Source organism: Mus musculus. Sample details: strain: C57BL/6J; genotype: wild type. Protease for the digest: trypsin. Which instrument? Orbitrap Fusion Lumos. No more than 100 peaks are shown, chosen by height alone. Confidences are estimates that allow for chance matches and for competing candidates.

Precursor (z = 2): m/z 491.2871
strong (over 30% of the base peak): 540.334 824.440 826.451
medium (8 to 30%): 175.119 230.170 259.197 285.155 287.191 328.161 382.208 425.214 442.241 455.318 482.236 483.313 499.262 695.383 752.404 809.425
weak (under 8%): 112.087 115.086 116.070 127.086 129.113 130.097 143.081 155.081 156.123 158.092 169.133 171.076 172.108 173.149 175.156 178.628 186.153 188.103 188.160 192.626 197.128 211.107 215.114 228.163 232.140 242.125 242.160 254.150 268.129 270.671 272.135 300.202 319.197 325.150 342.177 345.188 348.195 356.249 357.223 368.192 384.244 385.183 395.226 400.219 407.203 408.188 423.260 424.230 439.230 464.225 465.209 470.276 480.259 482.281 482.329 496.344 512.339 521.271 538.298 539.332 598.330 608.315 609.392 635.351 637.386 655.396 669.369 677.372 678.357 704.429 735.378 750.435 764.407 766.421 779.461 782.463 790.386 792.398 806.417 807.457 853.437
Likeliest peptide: [TMT6plex]-GPVGPP[Oxidation]GR 90%
PTMs: a TMT 6/10/11-plex tag on the N-terminus and oxidation on P6; Formula: C40[13C]4H73N12[15N]O12; Monoisotopic mass: 980.5606 Da; Matched intensity: 65%
Labelled peaks: 175.119 y1 | 232.140 y2 | 345.188 y3 | 442.241 y4 | 499.262 y5 | 598.330 y6 | 695.383 y7 | 348.195 y7²⁺ | 287.191 b1 | 384.244 b2 | 483.313 b3 | 540.334 b4 | 637.386 b5 | 750.435 b6 | 807.457 b7 | 158.092 y1-NH3 | 215.114 y2-NH3 | 328.161 y3-NH3 | 424.230 y4-H2O | 425.214 y4-NH3 | 482.236 y5-NH3 | 678.357 y7-NH3 | 259.197 a1 | 356.249 a2 | 455.318 a3 | 512.339 a4 | 609.392 a5 | 779.461 a7 | 482.281 precursor-H2O²⁺ | 127.086 int. GP-CO | 143.081 int. P[Oxidation]G-CO | 155.081 int. GP | 169.133 int. PV-CO | 171.076 int. P[Oxidation]G | 197.128 int. PV | 211.107 int. PP[Oxidation] | 254.150 int. PVG | 268.129 int. GPP[Oxidation] | 325.150 int. GPP[Oxidation]G | 521.271 int. PVGPP[Oxidation]G | 112.087 imm(R-NH3) | 129.113 imm(R) | 230.170 tag ion